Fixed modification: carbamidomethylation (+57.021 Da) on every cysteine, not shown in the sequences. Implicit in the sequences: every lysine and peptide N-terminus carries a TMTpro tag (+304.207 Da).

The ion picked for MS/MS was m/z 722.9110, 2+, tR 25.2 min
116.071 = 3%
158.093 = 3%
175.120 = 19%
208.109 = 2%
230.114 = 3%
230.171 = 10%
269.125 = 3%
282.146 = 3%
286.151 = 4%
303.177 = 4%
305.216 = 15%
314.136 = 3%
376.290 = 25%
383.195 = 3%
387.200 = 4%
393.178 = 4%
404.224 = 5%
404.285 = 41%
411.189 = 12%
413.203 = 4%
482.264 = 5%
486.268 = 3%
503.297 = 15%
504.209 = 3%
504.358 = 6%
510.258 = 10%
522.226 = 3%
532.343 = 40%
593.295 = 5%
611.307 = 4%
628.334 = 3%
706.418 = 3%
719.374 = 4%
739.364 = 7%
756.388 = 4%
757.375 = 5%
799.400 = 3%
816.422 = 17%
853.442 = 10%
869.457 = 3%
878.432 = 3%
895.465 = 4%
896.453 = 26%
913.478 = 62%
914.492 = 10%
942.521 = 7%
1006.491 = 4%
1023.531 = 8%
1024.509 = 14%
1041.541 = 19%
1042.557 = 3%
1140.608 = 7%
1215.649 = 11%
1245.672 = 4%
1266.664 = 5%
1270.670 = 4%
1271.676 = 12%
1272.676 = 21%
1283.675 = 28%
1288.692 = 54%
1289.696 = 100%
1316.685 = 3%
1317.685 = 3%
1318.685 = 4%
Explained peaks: 175.120: y1+, 303.177: y2+, 404.224: y3+, 503.297: y4+, 719.374: y6+, 816.422: y7+, 913.478: y8+, 1041.541: y9+, 404.285: b1+, 532.343: b2+, 942.521: b6+, 158.093: y1-NH3+, 286.151: y2-NH3+, 387.200: y3-NH3+, 486.268: y4-NH3+, 799.400: y7-NH3+, 895.465: y8-H2O+, 896.453: y8-NH3+, 1023.531: y9-H2O+, 1024.509: y9-NH3+, 376.290: a1+, 230.114: int TQ, 282.146: int PPS, 314.136: int PSE, 411.189: int PPSE, 413.203: int PSEV, 510.258: int PPSEV, 611.307: int PPSEVT, 305.216: cleaved tag
Suggested sequence: VQPPSEVTQR [0.99]
Calculated mass: 1443.8006 Da; Precursor mass error: +4.7 ppm; Intensity explained: 52%; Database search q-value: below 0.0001; Protein: Arf-GAP with SH3 domain, ANK repeat and PH domain-containing protein 1 (Asap1, Q9QWY8); Order not fixed by the main ion series: S5-E6

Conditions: Derived from Mus musculus. Conditions of this sample: material: medial prefrontal cortex. Digest: trypsin. MS/MS acquired on Orbitrap Fusion Lumos.